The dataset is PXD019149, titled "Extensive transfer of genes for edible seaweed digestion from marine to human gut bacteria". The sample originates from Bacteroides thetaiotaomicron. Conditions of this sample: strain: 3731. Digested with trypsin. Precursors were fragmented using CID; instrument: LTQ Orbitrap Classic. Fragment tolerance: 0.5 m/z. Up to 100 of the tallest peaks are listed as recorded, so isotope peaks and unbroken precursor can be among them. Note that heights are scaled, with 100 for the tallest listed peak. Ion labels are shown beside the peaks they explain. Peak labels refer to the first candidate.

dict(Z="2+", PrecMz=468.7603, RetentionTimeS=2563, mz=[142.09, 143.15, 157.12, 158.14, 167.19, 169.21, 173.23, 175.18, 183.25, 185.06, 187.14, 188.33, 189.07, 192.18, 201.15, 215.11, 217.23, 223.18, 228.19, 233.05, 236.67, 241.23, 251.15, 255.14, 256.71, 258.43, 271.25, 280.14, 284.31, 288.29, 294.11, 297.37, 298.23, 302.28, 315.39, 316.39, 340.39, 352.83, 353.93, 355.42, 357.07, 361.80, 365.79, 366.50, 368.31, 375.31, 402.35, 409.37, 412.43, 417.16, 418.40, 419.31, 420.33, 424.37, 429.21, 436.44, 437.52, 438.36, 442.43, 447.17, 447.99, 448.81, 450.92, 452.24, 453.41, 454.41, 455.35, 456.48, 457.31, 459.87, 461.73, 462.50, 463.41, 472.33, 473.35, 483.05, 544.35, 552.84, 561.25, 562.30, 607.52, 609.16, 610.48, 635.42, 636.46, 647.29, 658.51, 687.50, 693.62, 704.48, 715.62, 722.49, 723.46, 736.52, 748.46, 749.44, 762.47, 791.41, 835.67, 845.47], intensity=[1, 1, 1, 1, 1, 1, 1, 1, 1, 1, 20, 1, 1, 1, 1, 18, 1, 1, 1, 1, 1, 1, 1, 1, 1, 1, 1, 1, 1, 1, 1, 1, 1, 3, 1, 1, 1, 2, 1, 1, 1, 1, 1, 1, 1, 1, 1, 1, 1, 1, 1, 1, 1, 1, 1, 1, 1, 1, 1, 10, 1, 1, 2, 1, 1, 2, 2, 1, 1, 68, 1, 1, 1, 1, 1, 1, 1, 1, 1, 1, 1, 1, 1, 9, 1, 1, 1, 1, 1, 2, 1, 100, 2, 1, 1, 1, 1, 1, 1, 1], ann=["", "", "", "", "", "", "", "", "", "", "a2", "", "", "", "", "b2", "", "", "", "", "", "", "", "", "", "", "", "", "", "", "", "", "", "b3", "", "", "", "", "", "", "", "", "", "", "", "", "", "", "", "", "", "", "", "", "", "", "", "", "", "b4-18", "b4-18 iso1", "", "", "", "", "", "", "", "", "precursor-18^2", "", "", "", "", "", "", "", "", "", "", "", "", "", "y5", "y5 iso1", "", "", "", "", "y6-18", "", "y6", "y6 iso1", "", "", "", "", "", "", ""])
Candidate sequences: {"TLSYPSLR": 0.90}
Mass error: -1.7 ppm
Intensity explained: 90%
Species: Bacteroides thetaiotaomicron
Residues whose order the peaks leave open: T1-L2, Y4-R8